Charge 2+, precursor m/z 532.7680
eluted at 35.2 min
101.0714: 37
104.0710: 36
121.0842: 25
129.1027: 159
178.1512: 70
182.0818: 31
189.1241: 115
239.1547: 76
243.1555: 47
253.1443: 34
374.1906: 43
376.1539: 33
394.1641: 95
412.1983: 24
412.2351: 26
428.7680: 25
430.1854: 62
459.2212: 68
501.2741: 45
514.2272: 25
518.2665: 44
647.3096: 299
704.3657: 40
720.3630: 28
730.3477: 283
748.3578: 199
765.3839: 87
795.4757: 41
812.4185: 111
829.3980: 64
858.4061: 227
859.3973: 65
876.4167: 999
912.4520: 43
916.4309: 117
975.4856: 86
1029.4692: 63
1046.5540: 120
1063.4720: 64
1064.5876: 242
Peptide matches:
- KEM[+15.9949]LETQVA	very strong, 99%
Mods: oxidation on M3; Molecular formula: C44H77N11O17S; Monoisotopic mass: 1063.5220 Da; Mass error: -0.5 ppm; Intensity explained: 58%; Cleavages seen: 5 of 8; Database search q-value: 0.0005; Source protein: Centromere protein F (CENPF, P49454); Stretches of unproven order: K1-L4
Annotation:
ion	m/z
y2+ +VA	189.1241
b4+	518.2665
b5+ +E	647.3096
b6+ +T	748.3578
b7+ +Q	876.4167
b8+ +V	975.4856
b6-H2O+	730.3477
b7-CH4SO+	812.4185
b7-H2O+	858.4061
b7-NH3+	859.3973
a6+	720.3630
imm(Q)	101.0714

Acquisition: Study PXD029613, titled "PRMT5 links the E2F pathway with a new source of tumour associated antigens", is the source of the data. Biological source: Homo sapiens. The sample: strain: HCT116; material: colon cancer cells. The analysis was done without digesting the sample with a protease. Mass spectrometer used: Orbitrap Fusion Lumos.